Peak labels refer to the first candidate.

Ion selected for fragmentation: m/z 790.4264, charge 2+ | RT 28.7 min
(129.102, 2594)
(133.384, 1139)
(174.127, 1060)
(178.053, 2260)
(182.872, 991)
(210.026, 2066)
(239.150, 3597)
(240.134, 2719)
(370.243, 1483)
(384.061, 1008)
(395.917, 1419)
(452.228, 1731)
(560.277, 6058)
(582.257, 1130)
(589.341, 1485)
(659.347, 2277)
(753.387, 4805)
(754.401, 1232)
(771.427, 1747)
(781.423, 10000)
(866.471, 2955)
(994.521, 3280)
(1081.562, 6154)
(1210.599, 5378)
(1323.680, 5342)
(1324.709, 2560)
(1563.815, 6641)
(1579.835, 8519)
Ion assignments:
m/z 239.150: b2-H2O
m/z 240.134: b2-NH3
m/z 370.243: b3
m/z 452.228: y4
m/z 753.387: y7
m/z 781.423: parent-H2O^2+
m/z 866.471: y8
m/z 994.521: y9
m/z 1081.562: y10
m/z 1210.599: y11
m/z 1323.680: y12
m/z 1579.835: parent
First choice: QKLESQISTLYGGR - very high
Chemical formula: C68H114N20O23 | Theoretical neutral mass: 1578.8366 Da | Mass error: +1.1 ppm

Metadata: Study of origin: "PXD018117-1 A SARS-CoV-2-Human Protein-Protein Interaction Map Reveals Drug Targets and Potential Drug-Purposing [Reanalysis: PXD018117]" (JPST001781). Affinity-purification mass spectrometry was used to map physical interactions between 26 SARS-CoV-2 proteins, used as baits, and human host proteins in cultured human cells, to find druggable host factors. Cleaved with trypsin. Which instrument? Q Exactive Plus.